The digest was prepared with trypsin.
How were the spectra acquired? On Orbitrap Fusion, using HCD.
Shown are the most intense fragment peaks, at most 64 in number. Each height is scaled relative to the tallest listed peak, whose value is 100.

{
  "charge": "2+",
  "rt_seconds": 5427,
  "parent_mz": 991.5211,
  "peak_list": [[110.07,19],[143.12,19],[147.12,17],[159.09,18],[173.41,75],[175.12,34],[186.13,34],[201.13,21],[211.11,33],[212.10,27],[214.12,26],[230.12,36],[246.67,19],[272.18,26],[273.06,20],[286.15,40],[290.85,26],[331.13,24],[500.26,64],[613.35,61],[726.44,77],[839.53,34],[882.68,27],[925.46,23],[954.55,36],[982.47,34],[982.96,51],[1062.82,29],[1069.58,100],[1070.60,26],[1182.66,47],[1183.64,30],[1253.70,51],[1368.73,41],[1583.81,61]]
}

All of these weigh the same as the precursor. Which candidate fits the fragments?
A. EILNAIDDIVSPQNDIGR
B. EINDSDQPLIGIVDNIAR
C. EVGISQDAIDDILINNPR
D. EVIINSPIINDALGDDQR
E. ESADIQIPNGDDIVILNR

Candidate C. Matches among the b and y ions: 2 for A, 1 for B, 12 for C, 1 for D and 1 for E.

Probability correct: 99%
Assigned peaks: 175.12 (y1), 272.18 (y2), 500.26 (y4), 613.35 (y5), 726.44 (y6), 839.53 (y7), 954.55 (y8), 1069.58 (y9), 1182.66 (y10), 1253.70 (y11), 1368.73 (y12), 1583.81 (y14), 286.15 (b3), 211.11 (b2-18), 201.13 (a2), 212.10 (internal NP), 331.13 (internal SQD)